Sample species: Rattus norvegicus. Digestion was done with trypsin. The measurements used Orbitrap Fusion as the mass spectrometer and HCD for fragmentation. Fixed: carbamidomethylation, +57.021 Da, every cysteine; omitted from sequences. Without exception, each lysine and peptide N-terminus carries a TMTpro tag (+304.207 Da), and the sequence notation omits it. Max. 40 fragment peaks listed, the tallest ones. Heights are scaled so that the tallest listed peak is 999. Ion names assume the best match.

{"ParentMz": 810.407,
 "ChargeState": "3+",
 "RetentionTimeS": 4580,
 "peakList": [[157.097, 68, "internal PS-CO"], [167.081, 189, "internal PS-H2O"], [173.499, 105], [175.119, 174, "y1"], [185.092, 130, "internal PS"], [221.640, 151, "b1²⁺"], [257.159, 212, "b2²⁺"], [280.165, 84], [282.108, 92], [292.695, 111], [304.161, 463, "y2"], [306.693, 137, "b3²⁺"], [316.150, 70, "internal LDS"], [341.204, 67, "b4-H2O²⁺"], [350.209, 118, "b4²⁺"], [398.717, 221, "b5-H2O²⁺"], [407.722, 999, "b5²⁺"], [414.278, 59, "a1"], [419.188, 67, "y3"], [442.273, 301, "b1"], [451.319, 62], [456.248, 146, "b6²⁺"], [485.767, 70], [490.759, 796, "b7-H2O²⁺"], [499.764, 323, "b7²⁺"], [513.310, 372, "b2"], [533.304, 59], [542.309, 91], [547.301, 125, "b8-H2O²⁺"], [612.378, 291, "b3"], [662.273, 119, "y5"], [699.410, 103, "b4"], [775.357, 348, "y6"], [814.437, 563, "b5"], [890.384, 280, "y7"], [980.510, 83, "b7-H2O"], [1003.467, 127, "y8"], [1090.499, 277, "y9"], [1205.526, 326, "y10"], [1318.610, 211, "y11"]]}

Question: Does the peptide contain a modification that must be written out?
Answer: Negative.

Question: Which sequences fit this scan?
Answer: HAVSDPSILDSLDLNEDER - 0.99